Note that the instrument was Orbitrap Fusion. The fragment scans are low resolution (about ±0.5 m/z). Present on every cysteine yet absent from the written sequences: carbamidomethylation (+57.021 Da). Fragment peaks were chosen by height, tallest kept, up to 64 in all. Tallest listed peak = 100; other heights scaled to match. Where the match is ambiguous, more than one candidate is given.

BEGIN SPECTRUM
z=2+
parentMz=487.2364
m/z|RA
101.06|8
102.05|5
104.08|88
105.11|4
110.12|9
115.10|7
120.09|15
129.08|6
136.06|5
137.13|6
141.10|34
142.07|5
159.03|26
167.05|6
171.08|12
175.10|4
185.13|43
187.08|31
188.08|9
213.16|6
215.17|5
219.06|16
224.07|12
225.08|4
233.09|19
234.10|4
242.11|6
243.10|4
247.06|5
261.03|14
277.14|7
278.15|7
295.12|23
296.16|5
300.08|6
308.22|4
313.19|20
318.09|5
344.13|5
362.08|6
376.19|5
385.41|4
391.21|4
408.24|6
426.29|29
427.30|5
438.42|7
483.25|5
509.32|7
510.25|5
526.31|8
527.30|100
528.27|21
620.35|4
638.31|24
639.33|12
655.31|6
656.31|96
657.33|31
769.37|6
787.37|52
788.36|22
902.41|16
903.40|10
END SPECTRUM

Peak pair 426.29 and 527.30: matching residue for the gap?
It works out to 101.01, which fits threonine (T) (residue mass 101.05).

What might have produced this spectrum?
ADMETLQR[+10.0083]
How sure: very high, 99%

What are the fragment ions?
| m/z | ion |
|---|---|
| 104.08 | immonium M |
| 159.03 | a2 |
| 167.05 | y1-18 |
| 185.13 | y1 |
| 187.08 | b2 |
| 295.12 | y2-18 |
| 300.08 | b3-18 |
| 313.19 | y2 |
| 318.09 | b3 |
| 408.24 | y3-18 |
| 426.29 | y3 |
| 427.30 | y3+i |
| 509.32 | y4-18 |
| 527.30 | y4 |
| 528.27 | y4+i |
| 638.31 | y5-18 |
| 656.31 | y5 |
| 657.33 | y5+i |
| 769.37 | y6-18 |
| 787.37 | y6 |
| 788.36 | y6+i |
| 902.41 | y7 |
| 903.40 | y7+i |

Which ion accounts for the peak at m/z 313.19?
The peak at m/z 313.19 is the ion y2, which here means the last 2 residues (QR), charge 1+.

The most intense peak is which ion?
m/z 527.30 is assigned as y4, that is, the last 4 residues (TLQR), charge 1+.

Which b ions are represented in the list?
b2 and b3.

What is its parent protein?
Threonine--tRNA ligase 1, cytoplasmic (TARS1, P26639), residues 289 to 296.